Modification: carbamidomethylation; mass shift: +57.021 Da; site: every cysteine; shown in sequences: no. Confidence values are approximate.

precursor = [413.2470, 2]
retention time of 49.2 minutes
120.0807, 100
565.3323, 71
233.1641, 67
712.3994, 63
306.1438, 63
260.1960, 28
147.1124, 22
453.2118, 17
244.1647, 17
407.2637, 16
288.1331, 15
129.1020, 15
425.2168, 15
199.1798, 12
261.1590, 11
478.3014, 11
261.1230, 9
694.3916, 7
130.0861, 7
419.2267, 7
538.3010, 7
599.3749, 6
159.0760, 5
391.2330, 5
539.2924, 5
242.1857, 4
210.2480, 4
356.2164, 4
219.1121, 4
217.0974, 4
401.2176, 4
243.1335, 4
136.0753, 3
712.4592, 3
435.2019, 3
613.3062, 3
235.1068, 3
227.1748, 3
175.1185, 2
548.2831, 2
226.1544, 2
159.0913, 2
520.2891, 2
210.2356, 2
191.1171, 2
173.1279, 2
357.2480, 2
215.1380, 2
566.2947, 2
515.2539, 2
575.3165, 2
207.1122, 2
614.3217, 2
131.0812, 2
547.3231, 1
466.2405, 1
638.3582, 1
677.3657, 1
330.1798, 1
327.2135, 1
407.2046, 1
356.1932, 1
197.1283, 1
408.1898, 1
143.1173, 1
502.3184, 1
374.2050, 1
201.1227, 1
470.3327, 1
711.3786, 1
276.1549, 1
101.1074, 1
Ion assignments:
y1: 147.1124
y2: 260.1960
y3: 407.2637
y4: 478.3014
y5: 565.3323
y6: 712.3994
b2: 261.1590
b4: 419.2267
b5: 566.2947
y1-H2O: 129.1020
y1-NH3: 130.0861
y2-H2O: 242.1857
y5-H2O: 547.3231
y6-H2O: 694.3916
b3-H2O: 330.1798
b4-H2O: 401.2176
b5-H2O: 548.2831
a2: 233.1641
a4: 391.2330
a5: 538.3010
int. SA-CO: 131.0812
int. SA: 159.0760
int. AF-CO: 191.1171
int. FS-CO: 207.1122
int. FS-H2O: 217.0974
int. AF: 219.1121
int. FS: 235.1068
int. FSA-H2O: 288.1331
int. FSA: 306.1438
int. FSAF: 453.2118
imm(K): 101.1074
imm(F): 120.0807
Proposed peptides:
1. IFSAFIK (0.99)
Mods: none
Elemental formula: C42H64N8O9
Mass error: -0.2 ppm
Intensity explained: 81%
Bond coverage: 6 of 6
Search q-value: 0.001
Protein match: Actin-related protein 2/3 complex subunit (LOC116291185, A0A6P8HNC4)
Protein positions: 171-177
Neutral mass: 824.479 Da
Order taken from the database: none
Probably co-isolated: IIELLPK (2+, m/z 413.28): b2 227.1748, y2 244.1647, b3 356.2164, y3 357.2480, y4 470.3327, y5 599.3749, y6 712.4592

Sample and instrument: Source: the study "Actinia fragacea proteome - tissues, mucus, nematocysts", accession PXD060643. The specimen is from Actinia fragacea. Conditions of this sample: material: nematocysts; extract: SDT buffer protein extract, trypsin digest. Protease: trypsin. Mass spectrometer used: Q Exactive HF.